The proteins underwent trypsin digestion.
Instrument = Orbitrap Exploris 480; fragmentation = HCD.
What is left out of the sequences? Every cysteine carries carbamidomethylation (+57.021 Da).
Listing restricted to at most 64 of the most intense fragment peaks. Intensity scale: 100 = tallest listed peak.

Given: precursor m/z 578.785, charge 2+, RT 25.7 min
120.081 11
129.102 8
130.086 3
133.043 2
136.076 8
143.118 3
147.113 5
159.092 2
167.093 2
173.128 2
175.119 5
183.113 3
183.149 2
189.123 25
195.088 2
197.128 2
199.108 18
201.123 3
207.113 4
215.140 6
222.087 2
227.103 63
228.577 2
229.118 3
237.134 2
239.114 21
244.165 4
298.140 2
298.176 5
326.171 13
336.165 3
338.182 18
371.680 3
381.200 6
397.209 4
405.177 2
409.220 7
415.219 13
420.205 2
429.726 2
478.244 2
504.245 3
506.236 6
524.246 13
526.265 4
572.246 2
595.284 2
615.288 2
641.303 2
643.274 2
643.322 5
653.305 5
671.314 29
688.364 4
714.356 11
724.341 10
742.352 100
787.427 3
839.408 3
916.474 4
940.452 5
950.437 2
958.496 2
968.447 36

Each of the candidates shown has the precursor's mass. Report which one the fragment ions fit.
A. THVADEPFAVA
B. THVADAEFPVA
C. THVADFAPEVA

Candidate C, THVADFAPEVA. Matches among the b and y ions: 6 for A, 8 for B and 13 for C.

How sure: 99%
Peaks accounted for:
120.08: imm F
189.12: y2
199.11: internal-PE-CO
201.12: internal-EV-CO
227.10: internal-PE
229.12: internal-EV
237.13: internal-HV
239.11: b2
298.14: internal-APE
326.17: internal-PEV
336.17: b6^2
338.18: b3
371.68: b7^2
397.21: y4-H2O
405.18: internal-ADFA
409.22: b4
415.22: y4
420.21: b8^2
506.24: b5-H2O
524.25: b5
643.32: a6
653.31: b6-H2O
671.31: b6
714.36: a7
724.34: b7-H2O
742.35: b7
839.41: b8
940.45: a9
950.44: b9-H2O
968.45: b9